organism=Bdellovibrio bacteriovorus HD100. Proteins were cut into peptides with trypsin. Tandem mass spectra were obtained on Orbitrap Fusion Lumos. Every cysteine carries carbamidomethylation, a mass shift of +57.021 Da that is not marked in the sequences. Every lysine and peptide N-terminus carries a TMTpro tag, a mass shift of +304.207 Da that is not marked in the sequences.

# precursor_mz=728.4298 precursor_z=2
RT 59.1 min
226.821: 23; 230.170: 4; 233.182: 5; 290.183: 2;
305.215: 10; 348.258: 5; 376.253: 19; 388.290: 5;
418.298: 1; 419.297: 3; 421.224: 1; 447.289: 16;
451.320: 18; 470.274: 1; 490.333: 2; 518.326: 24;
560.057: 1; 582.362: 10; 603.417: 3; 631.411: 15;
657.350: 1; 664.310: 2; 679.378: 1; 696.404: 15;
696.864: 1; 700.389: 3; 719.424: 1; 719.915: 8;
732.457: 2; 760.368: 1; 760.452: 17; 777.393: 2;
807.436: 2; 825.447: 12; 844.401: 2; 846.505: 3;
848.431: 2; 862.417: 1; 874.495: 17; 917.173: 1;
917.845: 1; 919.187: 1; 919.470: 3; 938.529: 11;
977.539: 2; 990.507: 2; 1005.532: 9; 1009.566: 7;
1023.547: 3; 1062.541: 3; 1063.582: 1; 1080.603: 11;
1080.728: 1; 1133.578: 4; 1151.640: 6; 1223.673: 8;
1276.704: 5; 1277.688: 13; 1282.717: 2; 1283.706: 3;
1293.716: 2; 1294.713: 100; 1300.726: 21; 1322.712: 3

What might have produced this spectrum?
AAALENMK
ID confidence: 99%
Lower-ranked matches: n/a

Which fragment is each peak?
whole tag (305.215); a1 (348.258); b1 (376.253); a2 (419.297); b2 (447.289); y1 (451.320); a3 (490.333); b3 (518.326); y2 (582.362); a4 (603.417); b4 (631.411); y3-NH3 (679.378); y3 (696.404); p-H2O++ (719.424); p-NH3++ (719.915); a5 (732.457); b5 (760.452); y4-H2O (807.436); y4 (825.447); a6 (846.505); b6 (874.495); y5 (938.529); a7 (977.539); b7 (1005.532); y6 (1009.566); y7-NH3 (1063.582); y7 (1080.603)

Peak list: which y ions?
y1, y2, y3, y4, y5, y6 and y7.